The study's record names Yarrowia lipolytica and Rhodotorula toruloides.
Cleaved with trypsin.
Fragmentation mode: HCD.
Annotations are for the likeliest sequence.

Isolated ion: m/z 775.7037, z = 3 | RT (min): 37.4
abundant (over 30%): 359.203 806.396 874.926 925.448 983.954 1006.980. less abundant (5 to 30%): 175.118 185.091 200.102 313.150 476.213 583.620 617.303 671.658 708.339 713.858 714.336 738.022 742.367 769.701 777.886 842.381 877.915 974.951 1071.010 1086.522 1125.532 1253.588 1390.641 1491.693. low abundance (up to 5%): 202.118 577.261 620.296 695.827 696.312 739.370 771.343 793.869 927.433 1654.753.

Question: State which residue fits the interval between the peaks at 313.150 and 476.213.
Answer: gap=163.063; residue=tyrosine (Y); residue mass=163.063

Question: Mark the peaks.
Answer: 175.118 y1+ +R, 359.203 y3+ +PS, 739.370 y7+, 1086.522 y10+ +PYS, 713.858 y13++ +PSR, 742.367 y14++ +G, 777.886 y15++ +A, 806.396 y16++ +G, 874.926 y17++ +H, 925.448 y18++ +T, 1006.980 y19++ +Y, 671.658 y19+++, 1071.010 y20++ +Q, 738.022 y21+++ +A, 185.091 b2+ +(+42.01)-AA, 313.150 b3+ +Q, 476.213 b4+ +Y, 577.261 b5+ +T, 771.343 b7+ +HG, 842.381 b8+ +A, 620.296 b12++, 793.869 b15++ +PYS, 877.915 b17++ +PA, 983.954 b19++ +PD, 696.312 b6-H2O+, 974.951 b19-H2O++, 769.701 prec-H2O+++, 200.102 internal AQ

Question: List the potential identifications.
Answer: (+42.01)-AAQYTHGAGPSRPYSPAPDPSR (secure, 99%)